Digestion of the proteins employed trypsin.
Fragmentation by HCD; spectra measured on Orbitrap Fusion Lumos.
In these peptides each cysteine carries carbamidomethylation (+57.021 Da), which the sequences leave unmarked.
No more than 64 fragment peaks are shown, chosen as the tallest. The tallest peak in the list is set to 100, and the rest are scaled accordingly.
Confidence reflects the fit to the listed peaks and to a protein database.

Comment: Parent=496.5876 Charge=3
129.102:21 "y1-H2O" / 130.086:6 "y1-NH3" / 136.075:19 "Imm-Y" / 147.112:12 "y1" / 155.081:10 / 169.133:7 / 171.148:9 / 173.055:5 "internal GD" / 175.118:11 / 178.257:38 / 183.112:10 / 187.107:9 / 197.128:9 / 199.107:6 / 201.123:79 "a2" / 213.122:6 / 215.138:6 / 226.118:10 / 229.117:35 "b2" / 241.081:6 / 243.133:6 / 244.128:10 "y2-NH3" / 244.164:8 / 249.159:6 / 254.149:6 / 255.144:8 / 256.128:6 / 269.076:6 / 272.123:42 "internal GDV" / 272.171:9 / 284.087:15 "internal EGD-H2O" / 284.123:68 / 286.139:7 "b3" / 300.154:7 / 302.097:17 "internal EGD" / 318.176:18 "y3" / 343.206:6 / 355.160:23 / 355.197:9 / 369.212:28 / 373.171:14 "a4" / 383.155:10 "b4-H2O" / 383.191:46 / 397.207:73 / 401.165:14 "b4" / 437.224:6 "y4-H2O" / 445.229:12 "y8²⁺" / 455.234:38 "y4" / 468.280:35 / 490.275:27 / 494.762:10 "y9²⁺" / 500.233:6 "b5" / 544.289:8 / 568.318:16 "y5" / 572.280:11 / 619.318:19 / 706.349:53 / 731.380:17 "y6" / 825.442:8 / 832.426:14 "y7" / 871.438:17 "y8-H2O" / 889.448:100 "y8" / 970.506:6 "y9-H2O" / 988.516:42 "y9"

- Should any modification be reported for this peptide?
  No modifications to list.

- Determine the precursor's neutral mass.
  1486.741 Da, i.e. (m/z − 1.00728) × 3.

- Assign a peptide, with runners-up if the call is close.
  - VEGDVVGTYLHGNK	99%

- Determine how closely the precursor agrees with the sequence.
  Using the theoretical m/z of 496.5878, one obtains an error of -0.4 ppm.